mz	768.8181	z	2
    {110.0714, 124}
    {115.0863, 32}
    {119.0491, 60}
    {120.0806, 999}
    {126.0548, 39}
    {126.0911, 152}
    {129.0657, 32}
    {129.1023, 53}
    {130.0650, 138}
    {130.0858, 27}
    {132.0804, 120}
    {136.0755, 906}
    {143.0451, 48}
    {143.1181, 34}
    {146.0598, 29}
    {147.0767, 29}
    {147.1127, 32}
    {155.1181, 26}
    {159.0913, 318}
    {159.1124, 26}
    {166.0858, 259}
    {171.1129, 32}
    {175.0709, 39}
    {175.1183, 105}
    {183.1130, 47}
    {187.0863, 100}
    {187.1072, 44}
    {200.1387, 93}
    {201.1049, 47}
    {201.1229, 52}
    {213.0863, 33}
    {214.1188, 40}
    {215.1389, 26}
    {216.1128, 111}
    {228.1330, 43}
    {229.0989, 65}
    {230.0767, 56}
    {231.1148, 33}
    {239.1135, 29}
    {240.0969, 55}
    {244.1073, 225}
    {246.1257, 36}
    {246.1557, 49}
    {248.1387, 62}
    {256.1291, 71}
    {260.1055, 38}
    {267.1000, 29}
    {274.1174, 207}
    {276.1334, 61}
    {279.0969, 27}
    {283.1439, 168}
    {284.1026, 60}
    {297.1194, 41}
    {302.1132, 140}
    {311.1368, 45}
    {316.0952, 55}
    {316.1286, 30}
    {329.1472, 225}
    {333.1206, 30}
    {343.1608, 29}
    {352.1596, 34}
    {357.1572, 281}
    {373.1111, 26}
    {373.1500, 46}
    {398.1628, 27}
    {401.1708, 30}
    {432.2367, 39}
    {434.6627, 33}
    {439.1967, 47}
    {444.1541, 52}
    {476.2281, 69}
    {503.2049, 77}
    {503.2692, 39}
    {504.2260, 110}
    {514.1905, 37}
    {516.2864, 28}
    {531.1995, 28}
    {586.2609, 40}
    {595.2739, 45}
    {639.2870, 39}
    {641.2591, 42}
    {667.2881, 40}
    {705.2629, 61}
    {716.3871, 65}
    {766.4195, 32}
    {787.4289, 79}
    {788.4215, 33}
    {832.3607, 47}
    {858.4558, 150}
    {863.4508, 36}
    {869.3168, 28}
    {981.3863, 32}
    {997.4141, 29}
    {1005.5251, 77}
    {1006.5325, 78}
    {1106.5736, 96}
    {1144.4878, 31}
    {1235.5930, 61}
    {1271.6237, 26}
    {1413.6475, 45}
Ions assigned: 166.0858 (y1 +F); 329.1472 (y2 +Y); 832.3607 (y6); 244.1073 (b2 +GW); 373.1500 (b3 +E); 705.2629 (b6 +QGM(+15.99)); 311.1368 (y2-H2O); 586.2609 (y4-H2O); 997.4141 (b9-CH4SO); 1144.4878 (b10-CH4SO); 216.1128 (a2); 302.1132 (internal GM(+15.99)P); 333.1206 (internal QGM(+15.99)); 357.1572 (internal PMQ); 439.1967 (internal QFY); 504.2260 (internal PMQF); 667.2881 (internal PMQFY); 120.0806 (imm(F)); 136.0755 (imm(Y)); 159.0913 (imm(W))
Top candidate: GWEQGM(+15.99)PMQFYF (prob. 55%); alternatively other (prob. 45%)
Observed mass: 1535.622 Da

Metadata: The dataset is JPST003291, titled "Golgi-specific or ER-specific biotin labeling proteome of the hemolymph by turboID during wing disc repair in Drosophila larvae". Species sampled: Drosophila melanogaster. Experimental condition: material: larval hemolymph; genotype: fat body Mgat2-V5-TurboID (Golgi-targeted); treatment: wing disc ablation. Proteins were subjected to digestion with trypsin. Tandem mass spectra were obtained on Q Exactive by means of HCD fragmentation.